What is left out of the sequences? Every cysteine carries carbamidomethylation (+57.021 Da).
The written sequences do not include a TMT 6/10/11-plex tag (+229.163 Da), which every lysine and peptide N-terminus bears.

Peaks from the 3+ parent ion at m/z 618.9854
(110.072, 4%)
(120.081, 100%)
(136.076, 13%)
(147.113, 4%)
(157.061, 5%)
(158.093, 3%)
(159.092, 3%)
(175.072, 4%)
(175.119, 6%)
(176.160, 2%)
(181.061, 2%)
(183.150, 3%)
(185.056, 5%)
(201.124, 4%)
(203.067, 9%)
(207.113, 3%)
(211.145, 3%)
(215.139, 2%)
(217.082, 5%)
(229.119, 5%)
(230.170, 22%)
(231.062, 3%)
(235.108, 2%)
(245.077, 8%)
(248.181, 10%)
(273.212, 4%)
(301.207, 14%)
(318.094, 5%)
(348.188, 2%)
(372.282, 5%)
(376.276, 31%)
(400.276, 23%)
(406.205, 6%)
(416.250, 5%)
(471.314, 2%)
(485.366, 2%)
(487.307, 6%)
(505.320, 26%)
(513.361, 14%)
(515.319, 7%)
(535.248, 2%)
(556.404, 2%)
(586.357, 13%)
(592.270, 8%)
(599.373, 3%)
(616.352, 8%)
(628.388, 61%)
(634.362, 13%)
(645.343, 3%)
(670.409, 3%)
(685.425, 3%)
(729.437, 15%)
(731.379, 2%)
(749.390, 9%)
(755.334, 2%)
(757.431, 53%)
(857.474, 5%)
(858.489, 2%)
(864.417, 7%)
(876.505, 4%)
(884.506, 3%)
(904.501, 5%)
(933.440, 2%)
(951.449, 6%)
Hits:
* AVLDEFSDDEEK (99%)
Calculated mass: 1853.9300 Da
Cleavages seen: 11 of 11
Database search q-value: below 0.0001
Measured neutral mass: 1853.934 Da
Assignments: 376.276 is y1 +K | 505.320 is y2 +E | 634.362 is y3 +E | 749.390 is y4 +D | 864.417 is y5 +D | 951.449 is y6 +S | 301.207 is b1 +A | 400.276 is b2 +V | 513.361 is b3 +L | 628.388 is b4 +D | 757.431 is b5 +E | 904.501 is b6 +F | 487.307 is y2-H2O | 616.352 is y3-H2O | 731.379 is y4-H2O | 933.440 is y6-H2O | 273.212 is a1 | 372.282 is a2 | 485.366 is a3 | 729.437 is a5 | 876.505 is a6 | 175.072 is SD-CO internal | 185.056 is SD-H2O internal | 201.124 is LD-CO internal | 203.067 is SD internal | 207.113 is FS-CO internal | 217.082 is DE-CO internal | 229.119 is LD internal | 231.062 is DD internal | 235.108 is FS internal | 245.077 is DE internal | 318.094 is SDD internal | 120.081 is imm(F) | 230.170 is intact tag

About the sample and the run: The sample comes from Drosophila melanogaster. Recorded for this sample: extract: iPOND streptavidin pull-down of EdU-labelled nascent chromatin; multiplexed conditions: EdU pulse and thymidine chase replicates. enzyme=trypsin. Fragmentation mode: HCD.